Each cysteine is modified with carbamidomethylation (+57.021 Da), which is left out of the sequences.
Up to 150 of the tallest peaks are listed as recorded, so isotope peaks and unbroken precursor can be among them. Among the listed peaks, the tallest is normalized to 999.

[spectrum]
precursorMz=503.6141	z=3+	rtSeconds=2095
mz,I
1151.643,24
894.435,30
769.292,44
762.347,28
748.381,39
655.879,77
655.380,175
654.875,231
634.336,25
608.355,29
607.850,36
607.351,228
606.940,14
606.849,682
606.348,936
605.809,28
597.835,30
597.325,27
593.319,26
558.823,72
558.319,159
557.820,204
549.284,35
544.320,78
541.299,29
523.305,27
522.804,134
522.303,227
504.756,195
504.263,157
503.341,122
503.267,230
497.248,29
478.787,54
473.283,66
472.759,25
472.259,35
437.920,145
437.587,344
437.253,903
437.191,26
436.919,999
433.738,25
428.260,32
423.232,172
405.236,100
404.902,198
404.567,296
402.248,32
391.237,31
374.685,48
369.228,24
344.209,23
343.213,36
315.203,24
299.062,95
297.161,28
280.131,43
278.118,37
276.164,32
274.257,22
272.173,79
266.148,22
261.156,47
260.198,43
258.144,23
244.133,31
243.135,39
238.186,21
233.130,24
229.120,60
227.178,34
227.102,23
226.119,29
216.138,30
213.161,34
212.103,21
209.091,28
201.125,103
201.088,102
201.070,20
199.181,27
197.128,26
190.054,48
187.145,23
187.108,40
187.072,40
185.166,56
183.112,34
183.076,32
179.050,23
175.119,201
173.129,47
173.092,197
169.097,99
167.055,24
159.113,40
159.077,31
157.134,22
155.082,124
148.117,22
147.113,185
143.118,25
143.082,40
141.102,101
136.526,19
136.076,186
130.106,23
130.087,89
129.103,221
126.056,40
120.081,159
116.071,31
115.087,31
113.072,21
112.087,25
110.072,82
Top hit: EAPPASTVSGIRPAR (confidence 99%)
PTMs: none; Share of listed intensity explained: 60%; Bonds covered: 8 of 14; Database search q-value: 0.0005; Protein's organism: Mus musculus; Precursor neutral mass: 1507.820 Da
Assignments:
112.087	immonium R-NH3
173.092	a(2)
175.119	y(1)
183.076	b(2)-H2O
201.088	b(2)
258.144	int SGI
280.131	b(3)-H2O
343.213	y(3)
404.567	y(12) 3+
404.902	y(12) 3+ 13C
405.236	y(12) 3+ 13C2
428.260	y(8) 2+
436.919	y(13) 3+
437.253	y(13) 3+ 13C
437.587	y(13) 3+ 13C2
437.920	y(13) 3+ 13C3
478.787	y(9) 2+
522.303	y(10) 2+
522.804	y(10) 2+ 13C
523.305	y(10) 2+ 13C2
557.820	y(11) 2+
558.319	y(11) 2+ 13C
558.823	y(11) 2+ 13C2
597.835	y(12)-NH3 2+
606.348	y(12) 2+
606.849	y(12) 2+ 13C
607.351	y(12) 2+ 13C2
607.850	y(12) 2+ 13C3
654.875	y(13) 2+
655.380	y(13) 2+ 13C
655.879	y(13) 2+ 13C2

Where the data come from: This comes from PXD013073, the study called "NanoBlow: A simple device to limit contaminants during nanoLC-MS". Species: Mus musculus. The sample: material: brain tryptic digest; dose: 100 ng peptide injected. Proteolysis: trypsin. How were the spectra acquired? On Q Exactive, using HCD.